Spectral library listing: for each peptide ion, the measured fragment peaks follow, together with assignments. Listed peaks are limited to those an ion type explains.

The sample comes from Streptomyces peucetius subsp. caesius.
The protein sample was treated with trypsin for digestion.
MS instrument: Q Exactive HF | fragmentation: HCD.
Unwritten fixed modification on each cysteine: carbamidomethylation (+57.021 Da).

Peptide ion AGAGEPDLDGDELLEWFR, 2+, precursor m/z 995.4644
159.077 (6.9) int GE-CO
175.119 (27.8) y(1)
185.092 (16.6) int PD-CO
186.088 (10.4) int GAG
187.071 (26.3) int GE
199.108 (8.1) int EP-CO
200.103 (10.2) b(3)
213.087 (55.2) int PD
227.102 (10.2) int EP
229.131 (11.6) a(4)
257.123 (9.5) b(4)
258.110 (25.7) int AGE
266.114 (7.1) int GEP-H2O
284.125 (16.7) int GEP
315.130 (7.4) int GAGE
322.186 (10.0) y(2)
326.172 (15.2) int PDL
358.173 (15.5) a(5)
368.156 (14.6) b(5)-H2O
386.168 (14.3) b(5)
441.198 (21.0) int PDLD
508.265 (36.3) y(3)
637.308 (19.3) y(4)
750.390 (17.1) y(5)
802.881 (17.5) y(13)²⁺
863.475 (16.5) y(6)
992.513 (27.0) y(7)
1107.539 (9.2) y(8)
1164.566 (57.4) y(9)
1279.593 (42.5) y(10)
1392.680 (32.8) y(11)
1507.691 (8.5) y(12)
1508.695 (10.0) y(12) M+1
1604.763 (100.0) y(13)
Assignment confidence: 99%

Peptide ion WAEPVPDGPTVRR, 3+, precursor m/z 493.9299
102.056 (7.8) imm. E
112.087 (6.8) imm. R-NH3
159.092 (85.4) imm. W
175.119 (48.3) y(1)
230.130 (24.2) a(2)
258.125 (17.7) b(2)
343.208 (100.0) y(6)²⁺
440.737 (7.5) y(8)-NH3²⁺
449.249 (42.2) y(8)²⁺
547.311 (30.2) y(10)²⁺
602.822 (8.4) y(11)-H2O²⁺
603.320 (16.9) y(11)-NH3²⁺
611.831 (7.3) y(11)²⁺
647.348 (11.8) y(12)²⁺
685.415 (16.0) y(6)
897.488 (6.9) y(8)
Assignment confidence: 99%

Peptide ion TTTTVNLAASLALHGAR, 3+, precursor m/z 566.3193
129.066 (14.7) int GA
141.066 (18.2) int AS-H2O
158.092 (20.2) y(1)-NH3
159.077 (27.0) int AS
173.129 (33.2) int TV-CO
175.107 (43.6) a(2)
175.122 (90.9) y(1)
183.113 (18.1) int TV-H2O
185.092 (85.9) b(2)-H2O
200.139 (37.7) int NL-CO
201.124 (23.6) int TV
203.102 (50.3) b(2)
214.118 (26.4) int VN
228.135 (55.0) int NL
286.140 (21.5) b(3)-H2O
299.172 (21.9) int NLA
303.177 (45.8) y(3)
369.225 (100.0) y(7)²⁺
440.238 (51.7) y(4)
483.780 (15.0) y(10)²⁺
553.321 (42.6) y(5)
624.359 (67.4) y(6)
824.477 (61.7) y(8)
895.512 (82.5) y(9)
966.550 (85.1) y(10)
1079.632 (17.2) y(11)
1193.681 (17.3) y(12)
Assignment confidence: 99%

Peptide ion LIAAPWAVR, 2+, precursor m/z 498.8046
70.066 (10.7) imm. P
72.082 (9.7) imm. V
86.097 (100.0) imm. L/I
112.088 (1.4) imm. R-NH3
143.118 (6.2) int AV-CO
157.134 (1.7) int IA-CO
158.093 (1.8) y(1)-NH3
159.092 (3.4) imm. W
171.113 (2.0) int AV
175.119 (11.2) y(1)
185.129 (3.5) int IA
199.181 (72.6) a(2)
227.176 (27.1) b(2)
256.144 (1.8) int PW-CO
256.168 (1.7) int IAA
284.138 (3.4) int PW
298.213 (15.1) b(3)
314.682 (11.8) y(5)²⁺
345.226 (2.5) y(3)
355.175 (4.1) int APW
454.244 (1.6) int PWAV
531.302 (3.3) y(4)
611.331 (3.2) y(5)-NH3
628.357 (30.8) y(5)
699.394 (8.9) y(6)
770.431 (46.7) y(7)
883.522 (1.6) y(8)
Assignment confidence: 99%